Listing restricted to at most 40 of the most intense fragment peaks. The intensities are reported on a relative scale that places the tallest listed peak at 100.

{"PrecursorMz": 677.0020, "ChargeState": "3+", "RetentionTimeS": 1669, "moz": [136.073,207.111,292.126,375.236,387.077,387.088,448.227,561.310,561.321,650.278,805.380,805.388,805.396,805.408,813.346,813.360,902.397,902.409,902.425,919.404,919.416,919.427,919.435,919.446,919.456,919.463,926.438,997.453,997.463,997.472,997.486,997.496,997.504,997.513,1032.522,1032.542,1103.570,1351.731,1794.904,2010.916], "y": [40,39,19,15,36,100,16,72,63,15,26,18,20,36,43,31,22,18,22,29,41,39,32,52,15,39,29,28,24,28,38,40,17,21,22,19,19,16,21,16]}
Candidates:
1. AYDGKDYIALNEDLRSW: 50%
2. AYDGKDYLALNEDLRSW: 50%
Explained peaks (top candidate): 561.310 = y4+, 813.346 = b7+, 136.073 = immonium Y, 207.111 = a2+, 919.427 = y7+, 926.438 = b8+, 805.380 = y6+, 997.463 = b9+, 1032.522 = y8+, 902.397 = y7-NH3+, 1794.904 = y15+, 292.126 = y2+, 1103.570 = y9+, 448.227 = y3+, 650.278 = b6+

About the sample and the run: The analysed material came from Homo sapiens. Recorded for this sample: run type: fraction series; strain: IHW09023; material: HLA-homozygous B lymphoblastoid cells; medium: RPMI with 15% fetal bovine serum and sodium pyruvate; extract: HLA-DQ-bound peptides (SPVL3 antibody affinity eluate); fraction: RP-HPLC fraction 24. Enzyme: none (no digestion step). Instrument used: TripleTOF 5600.